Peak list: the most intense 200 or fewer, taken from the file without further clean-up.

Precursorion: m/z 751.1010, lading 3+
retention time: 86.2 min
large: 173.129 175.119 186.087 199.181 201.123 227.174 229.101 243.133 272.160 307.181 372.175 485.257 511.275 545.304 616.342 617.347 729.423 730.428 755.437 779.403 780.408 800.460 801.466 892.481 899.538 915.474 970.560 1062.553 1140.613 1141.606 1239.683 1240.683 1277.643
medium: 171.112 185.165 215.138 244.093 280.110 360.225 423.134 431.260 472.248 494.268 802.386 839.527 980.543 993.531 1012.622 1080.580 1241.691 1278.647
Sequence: ILEEIAVDKEVIVALANANVK, 0.99
PTMs: none
Mass error: -1.0 ppm
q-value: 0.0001
Protein: Arabinosyltransferase RRA3 (RRA3, Q9LN62)
Residues: 148-168
Observed mass: 2250.281 Da
What each peak is:
  171.112 int(AV)
  186.087 int(AN)
  199.181 a2
  215.138 int(LE-CO)
  227.174 b2
  243.133 int(LE)
  360.225 y3
  372.175 int(LEE)
  431.260 y4
  485.257 b4
  545.304 y5
  616.342 y6
  617.347 y6 13C
  729.423 y7
  730.428 y7 13C
  800.460 y8
  801.466 y8 13C
  899.538 y9
  1012.622 y10
  1140.613 b10
  1239.683 b11
  1240.683 b11 13C
  1241.691 b11 13C2

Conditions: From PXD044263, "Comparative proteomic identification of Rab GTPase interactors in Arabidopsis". The material is from Arabidopsis thaliana. Liquid-grown seedling roots treated with NAA; DTSSP crosslinking, microsome solubilisation in CHAPS, anti-GFP magnetic bead co-IP; short SDS-PAGE, in-gel trypsin digestion; C18 nanoLC 60 min gradient, Q Exactive HF, top-12 HCD. Experimental condition: strain: Col-0; material: roots; treatment: naphthyl acetic acid; dose: 5 µM; time: 3 days after treatment (17 days growth); medium: 0.3x Murashige and Skoog, 1% sucrose, liquid; extract: anti-GFP co-immunoprecipitation of crosslinked microsomes. The peptides come from proteins digested with trypsin.